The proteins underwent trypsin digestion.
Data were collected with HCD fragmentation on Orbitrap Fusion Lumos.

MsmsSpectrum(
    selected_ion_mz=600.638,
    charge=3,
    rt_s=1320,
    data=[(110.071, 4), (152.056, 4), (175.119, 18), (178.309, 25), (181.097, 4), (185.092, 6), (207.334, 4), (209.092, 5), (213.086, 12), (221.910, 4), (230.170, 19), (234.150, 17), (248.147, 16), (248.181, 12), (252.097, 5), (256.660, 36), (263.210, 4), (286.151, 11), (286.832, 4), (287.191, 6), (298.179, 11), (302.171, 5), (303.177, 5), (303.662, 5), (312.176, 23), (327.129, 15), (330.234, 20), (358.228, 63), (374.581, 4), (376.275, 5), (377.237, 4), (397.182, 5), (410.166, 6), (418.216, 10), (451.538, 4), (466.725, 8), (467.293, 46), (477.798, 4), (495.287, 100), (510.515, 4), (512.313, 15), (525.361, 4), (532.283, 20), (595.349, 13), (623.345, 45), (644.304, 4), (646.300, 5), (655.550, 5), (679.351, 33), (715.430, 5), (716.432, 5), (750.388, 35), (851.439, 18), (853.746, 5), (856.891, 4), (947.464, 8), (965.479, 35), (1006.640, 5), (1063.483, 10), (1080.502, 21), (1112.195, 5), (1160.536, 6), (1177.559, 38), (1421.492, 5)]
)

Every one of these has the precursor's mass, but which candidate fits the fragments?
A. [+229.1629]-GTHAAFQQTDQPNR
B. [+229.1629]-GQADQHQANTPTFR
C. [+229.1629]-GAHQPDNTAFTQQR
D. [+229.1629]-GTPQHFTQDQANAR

C, which is [+229.1629]-GAHQPDNTAFTQQR.

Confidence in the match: very strong
Annotation:
- 495.287: b3
- 358.228: b2
- 467.293: a3
- 623.345: b4
- 1177.559: y10
- 750.388: y6
- 965.479: y8
- 679.351: y5
- 312.176: b4(2+)
- 1080.502: y9
- 532.283: y4
- 330.234: a2
- 230.170: cleaved tag
- 851.439: y7
- 175.119: y1
- 248.147: b3(2+)
- 327.129: internal PDN
- 595.349: a4
- 213.086: internal PD
- 286.151: y2-NH3
- 418.216: b6(2+)
- 1063.483: y9-NH3
- 947.464: y8-H2O
- 466.725: b7-NH3(2+)
- 1160.536: y10-NH3
- 185.092: internal PD-CO
- 287.191: b1
- 303.177: y2
- 303.662: b4-NH3(2+)
- 644.304: y11-H2O(2+)
- 110.071: imm(H)